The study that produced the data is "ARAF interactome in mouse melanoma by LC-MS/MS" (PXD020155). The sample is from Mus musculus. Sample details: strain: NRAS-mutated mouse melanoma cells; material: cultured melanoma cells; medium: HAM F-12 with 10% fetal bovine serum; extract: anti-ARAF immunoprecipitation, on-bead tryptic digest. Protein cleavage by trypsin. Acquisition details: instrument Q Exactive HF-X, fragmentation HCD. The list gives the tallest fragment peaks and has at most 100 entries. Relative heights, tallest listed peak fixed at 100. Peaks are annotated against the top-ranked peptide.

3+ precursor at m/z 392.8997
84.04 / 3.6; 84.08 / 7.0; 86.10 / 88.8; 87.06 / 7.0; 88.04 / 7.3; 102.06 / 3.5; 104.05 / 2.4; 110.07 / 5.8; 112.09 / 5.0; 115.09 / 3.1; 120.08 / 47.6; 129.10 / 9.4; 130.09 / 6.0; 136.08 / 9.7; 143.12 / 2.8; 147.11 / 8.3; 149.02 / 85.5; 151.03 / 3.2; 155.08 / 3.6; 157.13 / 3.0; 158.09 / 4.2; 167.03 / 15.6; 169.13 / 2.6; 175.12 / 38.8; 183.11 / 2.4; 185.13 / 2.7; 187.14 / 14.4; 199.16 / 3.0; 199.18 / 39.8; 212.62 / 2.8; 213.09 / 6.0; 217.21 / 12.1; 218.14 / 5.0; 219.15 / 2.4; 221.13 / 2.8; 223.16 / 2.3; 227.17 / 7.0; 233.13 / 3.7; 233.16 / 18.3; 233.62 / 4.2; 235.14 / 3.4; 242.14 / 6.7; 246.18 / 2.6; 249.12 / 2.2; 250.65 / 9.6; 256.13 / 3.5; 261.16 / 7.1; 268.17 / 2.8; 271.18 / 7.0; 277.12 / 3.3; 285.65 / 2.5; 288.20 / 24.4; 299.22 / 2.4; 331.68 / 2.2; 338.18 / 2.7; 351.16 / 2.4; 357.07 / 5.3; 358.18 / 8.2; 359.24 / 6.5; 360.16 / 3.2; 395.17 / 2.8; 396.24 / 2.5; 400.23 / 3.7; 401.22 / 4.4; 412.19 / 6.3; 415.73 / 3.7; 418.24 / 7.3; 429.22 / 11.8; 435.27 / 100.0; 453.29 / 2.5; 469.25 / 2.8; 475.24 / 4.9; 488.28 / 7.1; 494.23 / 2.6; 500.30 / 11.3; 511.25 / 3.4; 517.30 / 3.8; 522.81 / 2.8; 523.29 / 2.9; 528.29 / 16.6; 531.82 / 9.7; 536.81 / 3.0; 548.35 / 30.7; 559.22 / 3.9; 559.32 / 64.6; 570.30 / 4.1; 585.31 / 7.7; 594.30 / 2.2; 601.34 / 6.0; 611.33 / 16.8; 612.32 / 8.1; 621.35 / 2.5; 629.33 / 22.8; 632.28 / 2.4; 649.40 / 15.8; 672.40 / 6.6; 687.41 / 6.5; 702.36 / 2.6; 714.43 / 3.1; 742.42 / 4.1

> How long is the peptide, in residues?
10 residues long.

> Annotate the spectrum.
175.12 is y1, 288.20 is y2, 435.27 is y3, 218.14 is y3++, 548.35 is y4, 649.40 is y5, 531.82 is y9++, 358.18 is b3, 429.22 is b4, 528.29 is b5, 629.33 is b6, 742.42 is b7, 158.09 is y1-NH3, 271.18 is y2-NH3, 418.24 is y3-NH3, 522.81 is y9-H2O++, 412.19 is b4-NH3, 511.25 is b5-NH3, 611.33 is b6-H2O, 612.32 is b6-NH3, 87.06 is a1, 401.22 is a4, 500.30 is a5, 601.34 is a6, 714.43 is a7, 233.16 is internal IF-CO, 261.16 is internal IF, 86.10 is Imm-L/I, 112.09 is Imm-R-NH3, 120.08 is Imm-F

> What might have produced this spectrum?
NSRAVTIFIR
Certainty: near certain

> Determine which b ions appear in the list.
b3, b4, b5, b6 and b7.

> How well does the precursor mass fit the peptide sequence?
The mass error is -0.2 ppm, as the calculated m/z is 392.8998.

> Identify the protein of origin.
T-complex protein 1 subunit epsilon (Cct5, P80316), residues 379 to 388.

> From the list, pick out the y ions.
y1, y2, y3, y4, y5 and y9.